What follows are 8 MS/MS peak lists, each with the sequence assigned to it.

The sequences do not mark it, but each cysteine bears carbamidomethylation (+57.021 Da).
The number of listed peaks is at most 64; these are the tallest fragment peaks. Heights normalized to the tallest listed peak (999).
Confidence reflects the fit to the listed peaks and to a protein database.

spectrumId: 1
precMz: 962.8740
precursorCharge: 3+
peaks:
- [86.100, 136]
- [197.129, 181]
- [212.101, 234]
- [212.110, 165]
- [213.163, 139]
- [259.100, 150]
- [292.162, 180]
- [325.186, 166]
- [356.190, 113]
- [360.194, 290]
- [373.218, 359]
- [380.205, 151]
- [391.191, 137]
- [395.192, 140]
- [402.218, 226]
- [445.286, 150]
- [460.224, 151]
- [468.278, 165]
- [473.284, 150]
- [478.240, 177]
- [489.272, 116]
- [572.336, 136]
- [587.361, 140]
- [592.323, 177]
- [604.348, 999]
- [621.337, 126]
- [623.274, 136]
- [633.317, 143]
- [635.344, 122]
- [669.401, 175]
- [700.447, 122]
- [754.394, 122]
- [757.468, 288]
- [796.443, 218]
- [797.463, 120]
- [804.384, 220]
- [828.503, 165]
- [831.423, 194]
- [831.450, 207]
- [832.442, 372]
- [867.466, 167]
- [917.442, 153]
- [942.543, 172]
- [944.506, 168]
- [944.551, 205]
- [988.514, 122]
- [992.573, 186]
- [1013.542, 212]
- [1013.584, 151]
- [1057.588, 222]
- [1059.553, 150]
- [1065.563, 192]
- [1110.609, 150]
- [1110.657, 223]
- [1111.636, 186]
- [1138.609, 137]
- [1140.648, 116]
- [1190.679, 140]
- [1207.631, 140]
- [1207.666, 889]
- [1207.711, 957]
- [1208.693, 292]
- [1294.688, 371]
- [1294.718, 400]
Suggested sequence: VLSSVNPVPVYIPNLSPPANAGITLPTR (probable, 90%)
Share of listed intensity explained: 40%; From protein: Zinc finger protein 532 (ZNF532, Q9HCE3); Protein's organism: Homo sapiens
Peak annotations: 86.100 [L/I immonium] | 213.163 [b2] | 356.190 [y3-NH3] | 360.194 [internal PVY] | 373.218 [y3] | 468.278 [b5-H2O] | 587.361 [y5] | 604.348 [y12²⁺] | 669.401 [internal PVPVYI] | 700.447 [y6] | 757.468 [y7] | 796.443 [b8] | 828.503 [y8] | 942.543 [y9] | 992.573 [b10] | 1013.584 [y10] | 1110.609 [y11] | 1138.609 [b11-NH3] | 1190.679 [y12-NH3] | 1207.666 [y12] | 1294.718 [y13]

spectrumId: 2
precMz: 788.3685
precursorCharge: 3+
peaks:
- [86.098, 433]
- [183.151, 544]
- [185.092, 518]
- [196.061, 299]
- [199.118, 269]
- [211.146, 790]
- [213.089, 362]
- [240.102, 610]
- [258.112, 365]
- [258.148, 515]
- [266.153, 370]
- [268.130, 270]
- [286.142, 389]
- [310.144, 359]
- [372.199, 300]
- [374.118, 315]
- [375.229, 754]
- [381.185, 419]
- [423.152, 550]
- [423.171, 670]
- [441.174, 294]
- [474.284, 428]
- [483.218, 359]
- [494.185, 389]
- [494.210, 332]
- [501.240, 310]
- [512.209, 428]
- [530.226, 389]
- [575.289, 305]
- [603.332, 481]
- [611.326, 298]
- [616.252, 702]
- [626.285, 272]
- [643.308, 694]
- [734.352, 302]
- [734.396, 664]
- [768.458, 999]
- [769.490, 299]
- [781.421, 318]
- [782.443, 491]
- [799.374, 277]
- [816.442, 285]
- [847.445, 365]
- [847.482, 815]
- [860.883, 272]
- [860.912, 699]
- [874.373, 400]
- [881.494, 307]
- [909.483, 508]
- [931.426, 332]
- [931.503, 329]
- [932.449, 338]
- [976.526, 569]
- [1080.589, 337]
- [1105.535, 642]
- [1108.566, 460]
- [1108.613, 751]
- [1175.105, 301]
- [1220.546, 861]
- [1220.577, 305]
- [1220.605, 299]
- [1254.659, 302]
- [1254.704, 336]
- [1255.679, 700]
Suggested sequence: EQNSALPTSSQDEELMEVVEK (probable, 90%)
Share of listed intensity explained: 29%; From protein: Serine/arginine repetitive matrix protein 2 (SRRM2, Q9UQ35); Protein's organism: Homo sapiens
Peak annotations: 86.098 [L/I immonium] | 240.102 [b2-H2O] | 258.112 [b2] | 258.148 [y2-H2O] | 268.130 [internal PTS-H2O] | 286.142 [internal PTS] | 375.229 [y3] | 441.174 [b4-H2O] | 474.284 [y4] | 512.209 [b5-H2O] | 530.226 [b5] | 603.332 [y5] | 626.285 [b6-NH3] | 643.308 [b6] | 847.445 [y7] | 860.912 [y15²⁺] | 1105.535 [y9] | 1220.577 [y10]

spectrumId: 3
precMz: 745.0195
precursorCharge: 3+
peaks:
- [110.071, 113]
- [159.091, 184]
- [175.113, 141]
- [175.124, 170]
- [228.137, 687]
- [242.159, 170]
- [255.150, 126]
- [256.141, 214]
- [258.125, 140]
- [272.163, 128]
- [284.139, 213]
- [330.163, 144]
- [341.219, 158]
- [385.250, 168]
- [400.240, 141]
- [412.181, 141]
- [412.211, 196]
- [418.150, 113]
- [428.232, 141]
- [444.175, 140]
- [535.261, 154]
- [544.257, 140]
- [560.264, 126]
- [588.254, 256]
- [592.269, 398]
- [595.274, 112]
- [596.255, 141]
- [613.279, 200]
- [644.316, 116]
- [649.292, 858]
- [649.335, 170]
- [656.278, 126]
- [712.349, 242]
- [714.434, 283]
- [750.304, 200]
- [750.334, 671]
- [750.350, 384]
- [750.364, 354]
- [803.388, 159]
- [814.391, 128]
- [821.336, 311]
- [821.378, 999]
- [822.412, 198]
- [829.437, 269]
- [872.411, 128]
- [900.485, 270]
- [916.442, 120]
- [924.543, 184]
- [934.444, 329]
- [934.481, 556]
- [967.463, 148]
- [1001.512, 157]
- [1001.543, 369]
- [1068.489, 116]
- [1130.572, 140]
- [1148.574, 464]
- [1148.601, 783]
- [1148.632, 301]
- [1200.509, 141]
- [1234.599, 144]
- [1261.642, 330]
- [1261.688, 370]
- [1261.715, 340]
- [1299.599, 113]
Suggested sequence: AVAWCPWQSNVLATGGGTSDR (probable, 90%)
Share of listed intensity explained: 29%; From protein: Cell division cycle protein 20 homolog (CDC20, Q12834); Protein's organism: Homo sapiens
Peak annotations: 159.091 [W immonium] | 428.232 [b4] | 560.264 [a5] | 588.254 [b5] | 592.269 [y6] | 649.292 [y7] | 750.334 [y8] | 814.391 [y16-H2O²⁺] | 821.378 [y9] | 916.442 [y10-H2O] | 934.444 [y10] | 1068.489 [b9-H2O] | 1200.509 [b10] | 1234.599 [y13] | 1299.599 [b11]

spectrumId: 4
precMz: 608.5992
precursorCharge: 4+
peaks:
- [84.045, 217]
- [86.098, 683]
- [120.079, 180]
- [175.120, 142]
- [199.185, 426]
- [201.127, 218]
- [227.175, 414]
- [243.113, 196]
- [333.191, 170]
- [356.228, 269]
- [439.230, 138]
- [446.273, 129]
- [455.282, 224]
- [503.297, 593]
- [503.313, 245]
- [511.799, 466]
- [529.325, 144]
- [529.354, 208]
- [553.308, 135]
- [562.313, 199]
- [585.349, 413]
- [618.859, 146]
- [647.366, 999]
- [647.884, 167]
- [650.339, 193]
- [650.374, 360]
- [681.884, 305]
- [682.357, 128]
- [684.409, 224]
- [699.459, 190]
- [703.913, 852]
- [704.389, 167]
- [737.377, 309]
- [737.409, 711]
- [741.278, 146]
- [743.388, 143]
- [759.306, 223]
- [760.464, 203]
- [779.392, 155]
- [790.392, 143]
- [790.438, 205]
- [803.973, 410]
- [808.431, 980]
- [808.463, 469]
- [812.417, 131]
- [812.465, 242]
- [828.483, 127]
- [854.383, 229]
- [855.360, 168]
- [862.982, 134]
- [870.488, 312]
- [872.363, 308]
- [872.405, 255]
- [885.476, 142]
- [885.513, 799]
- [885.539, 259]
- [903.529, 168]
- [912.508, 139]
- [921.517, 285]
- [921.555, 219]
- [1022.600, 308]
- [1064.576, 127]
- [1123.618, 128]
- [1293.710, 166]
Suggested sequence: LLEVNQQSLLGLTHGEAVQLLR (secure, 99%)
Share of listed intensity explained: 42%; From protein: Protein scribble homolog (SCRIB, Q14160); Protein's organism: Homo sapiens
Peak annotations: 84.045 [E-H2O immonium] | 86.098 [L/I immonium] | 175.120 [y1] | 227.175 [b2] | 455.282 [b4] | 511.799 [y9²⁺] | 529.354 [y4] | 553.308 [y10-H2O²⁺] | 562.313 [y10²⁺] | 618.859 [y11²⁺] | 647.366 [y12²⁺] | 699.459 [y6] | 703.913 [y13²⁺] | 760.464 [y14²⁺] | 803.973 [y15²⁺] | 808.431 [b7-NH3] | 828.483 [y7] | 885.513 [y8] | 1123.618 [y10] | 1293.710 [y12]

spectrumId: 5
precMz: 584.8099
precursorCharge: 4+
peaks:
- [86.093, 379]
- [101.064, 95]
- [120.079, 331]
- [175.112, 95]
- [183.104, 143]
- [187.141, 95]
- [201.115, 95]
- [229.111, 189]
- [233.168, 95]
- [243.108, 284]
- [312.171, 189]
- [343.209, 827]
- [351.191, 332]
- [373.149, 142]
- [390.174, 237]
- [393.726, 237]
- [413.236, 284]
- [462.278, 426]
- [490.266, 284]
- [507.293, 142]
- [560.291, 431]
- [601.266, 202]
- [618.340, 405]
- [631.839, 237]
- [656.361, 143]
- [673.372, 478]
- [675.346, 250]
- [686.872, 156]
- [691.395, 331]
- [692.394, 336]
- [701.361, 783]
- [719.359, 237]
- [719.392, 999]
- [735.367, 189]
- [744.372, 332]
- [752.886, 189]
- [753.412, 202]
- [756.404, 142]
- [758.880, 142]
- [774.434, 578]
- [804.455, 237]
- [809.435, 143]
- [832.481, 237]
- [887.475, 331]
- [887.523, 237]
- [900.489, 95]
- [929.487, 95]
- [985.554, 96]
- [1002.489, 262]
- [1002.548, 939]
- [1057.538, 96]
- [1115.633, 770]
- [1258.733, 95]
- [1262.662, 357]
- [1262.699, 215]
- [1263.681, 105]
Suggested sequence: RSVFQTINQFLDLTLFTHR (secure, 99%)
Share of listed intensity explained: 63%; From protein: Monocarboxylate transporter 1 (SLC16A1, P53985); Protein's organism: Homo sapiens
Peak annotations: 120.079 [F immonium] | 343.209 [b3] | 351.191 [b6-H2O²⁺] | 413.236 [y3] | 490.266 [internal FQTI] | 560.291 [y4] | 618.340 [b5] | 631.839 [y10²⁺] | 656.361 [y5-NH3] | 673.372 [y5] | 686.872 [y11-H2O²⁺] | 691.395 [a6] | 701.361 [b6-H2O] | 719.392 [b6] | 744.372 [y12-NH3²⁺] | 752.886 [y12²⁺] | 756.404 [y6-H2O] | 774.434 [y6] | 809.435 [y13²⁺] | 832.481 [b7] | 887.523 [y7] | 929.487 [b8-NH3] | 1002.548 [y8] | 1057.538 [b9-NH3] | 1115.633 [y9] | 1262.699 [y10]

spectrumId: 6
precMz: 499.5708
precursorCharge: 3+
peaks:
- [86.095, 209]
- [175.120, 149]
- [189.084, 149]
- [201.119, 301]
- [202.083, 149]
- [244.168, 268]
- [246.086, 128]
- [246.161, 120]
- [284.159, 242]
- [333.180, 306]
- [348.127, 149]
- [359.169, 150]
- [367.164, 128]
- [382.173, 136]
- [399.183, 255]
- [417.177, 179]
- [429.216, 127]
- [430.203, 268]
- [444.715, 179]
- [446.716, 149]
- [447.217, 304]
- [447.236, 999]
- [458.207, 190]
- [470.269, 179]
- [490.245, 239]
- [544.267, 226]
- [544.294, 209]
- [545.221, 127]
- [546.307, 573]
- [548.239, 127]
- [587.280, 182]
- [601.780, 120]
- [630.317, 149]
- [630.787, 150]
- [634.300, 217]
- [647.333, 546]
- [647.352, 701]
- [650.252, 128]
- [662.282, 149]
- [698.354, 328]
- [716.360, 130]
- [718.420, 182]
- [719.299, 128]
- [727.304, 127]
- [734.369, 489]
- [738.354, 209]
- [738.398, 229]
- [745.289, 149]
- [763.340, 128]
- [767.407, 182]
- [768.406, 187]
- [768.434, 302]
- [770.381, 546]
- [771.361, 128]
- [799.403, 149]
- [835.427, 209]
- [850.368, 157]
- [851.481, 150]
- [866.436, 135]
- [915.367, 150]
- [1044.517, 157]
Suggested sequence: LSSEMNTSTVNSAR (secure, 99%)
Share of listed intensity explained: 37%; From protein: Lamin-B1 (LMNB1, P20700); Protein's organism: Homo sapiens
Peak annotations: 86.095 [L/I immonium] | 175.120 [y1] | 246.161 [y2] | 348.127 [internal SEM] | 399.183 [b4-H2O] | 429.216 [y4-H2O] | 430.203 [y4-NH3] | 447.236 [y4] | 546.307 [y5] | 548.239 [b5] | 630.317 [y6-NH3] | 647.352 [y6] | 662.282 [b6] | 716.360 [y7-H2O] | 734.369 [y7] | 763.340 [b7] | 835.427 [y8] | 850.368 [b8]

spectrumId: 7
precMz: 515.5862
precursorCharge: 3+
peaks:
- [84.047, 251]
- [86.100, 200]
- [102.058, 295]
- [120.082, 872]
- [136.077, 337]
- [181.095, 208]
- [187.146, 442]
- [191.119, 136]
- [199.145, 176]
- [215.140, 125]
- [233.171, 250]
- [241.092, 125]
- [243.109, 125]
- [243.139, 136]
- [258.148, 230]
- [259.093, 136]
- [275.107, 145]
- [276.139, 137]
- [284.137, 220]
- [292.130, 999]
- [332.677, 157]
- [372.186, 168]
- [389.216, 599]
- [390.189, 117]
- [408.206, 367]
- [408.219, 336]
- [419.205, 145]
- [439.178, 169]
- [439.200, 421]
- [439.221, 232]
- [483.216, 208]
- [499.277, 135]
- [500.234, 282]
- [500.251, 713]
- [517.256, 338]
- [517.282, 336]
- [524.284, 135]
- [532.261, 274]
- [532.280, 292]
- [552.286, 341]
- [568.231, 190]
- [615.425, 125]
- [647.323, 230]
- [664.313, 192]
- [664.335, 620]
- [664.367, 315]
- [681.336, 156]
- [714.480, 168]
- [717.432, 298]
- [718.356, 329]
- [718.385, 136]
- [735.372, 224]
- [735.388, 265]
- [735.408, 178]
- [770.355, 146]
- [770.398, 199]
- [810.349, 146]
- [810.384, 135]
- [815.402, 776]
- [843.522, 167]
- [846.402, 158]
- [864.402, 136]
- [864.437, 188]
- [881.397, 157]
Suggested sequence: YQFIEEAFQNQK (probable, 90%); else YQFLEEAFQNQK (outside chance, 10%)
The sequence fits with Ile and with Leu.
Share of listed intensity explained: 47%
Peak annotations (first sequence): 120.082 [F immonium] | 136.077 [Y immonium] | 243.109 [internal QN] | 258.148 [y2-NH3] | 259.093 [internal EE] | 275.107 [b2-NH3] | 292.130 [b2] | 332.677 [y5²⁺] | 372.186 [y3-NH3] | 389.216 [y3] | 439.200 [b3] | 500.251 [y4-NH3] | 517.282 [y4] | 552.286 [b4] | 647.323 [y5-NH3] | 664.313 [b5-NH3] | 664.335 [y5] | 681.336 [b5] | 718.356 [y6-NH3] | 735.372 [y6] | 810.384 [b6] | 846.402 [y7-H2O] | 864.437 [y7] | 881.397 [b7]

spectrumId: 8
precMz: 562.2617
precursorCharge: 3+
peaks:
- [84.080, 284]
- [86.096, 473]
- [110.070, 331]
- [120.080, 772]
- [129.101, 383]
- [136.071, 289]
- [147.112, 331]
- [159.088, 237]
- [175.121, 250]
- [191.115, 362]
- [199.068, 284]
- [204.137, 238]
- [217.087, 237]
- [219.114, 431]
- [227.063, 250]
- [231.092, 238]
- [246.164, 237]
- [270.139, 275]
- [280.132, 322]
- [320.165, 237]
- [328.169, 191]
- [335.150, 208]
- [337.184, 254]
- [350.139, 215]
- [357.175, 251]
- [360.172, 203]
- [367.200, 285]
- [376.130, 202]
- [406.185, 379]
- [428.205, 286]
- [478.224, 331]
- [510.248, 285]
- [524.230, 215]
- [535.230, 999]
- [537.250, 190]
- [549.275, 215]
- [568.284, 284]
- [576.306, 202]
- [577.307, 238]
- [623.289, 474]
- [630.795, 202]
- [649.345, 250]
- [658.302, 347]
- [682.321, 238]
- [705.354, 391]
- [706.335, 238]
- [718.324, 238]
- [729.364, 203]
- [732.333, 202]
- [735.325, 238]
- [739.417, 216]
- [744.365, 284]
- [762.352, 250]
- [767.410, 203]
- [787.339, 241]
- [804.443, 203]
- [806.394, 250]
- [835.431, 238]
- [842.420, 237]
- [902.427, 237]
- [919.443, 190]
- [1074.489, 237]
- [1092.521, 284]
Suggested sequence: AFTSWTANTGIEACR (secure, 99%)
Share of listed intensity explained: 32%; From protein: Peroxisomal acyl-coenzyme A oxidase 1 (ACOX1, Q15067); Protein's organism: Homo sapiens
Peak annotations: 86.096 [L/I immonium] | 120.080 [F immonium] | 175.121 [y1] | 191.115 [a2] | 219.114 [b2] | 320.165 [b3] | 335.150 [y2] | 406.185 [y3] | 535.230 [y4] | 630.795 [y11-H2O²⁺] | 705.354 [y6] | 806.394 [y7] | 902.427 [y8-H2O] | 1074.489 [y10-H2O] | 1092.521 [y10]

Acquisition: Organism: Homo sapiens. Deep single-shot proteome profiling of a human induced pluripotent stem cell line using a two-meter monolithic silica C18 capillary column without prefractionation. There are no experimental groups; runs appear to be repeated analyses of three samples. Enzyme used for proteolysis: trypsin. Data were collected on TripleTOF 5600.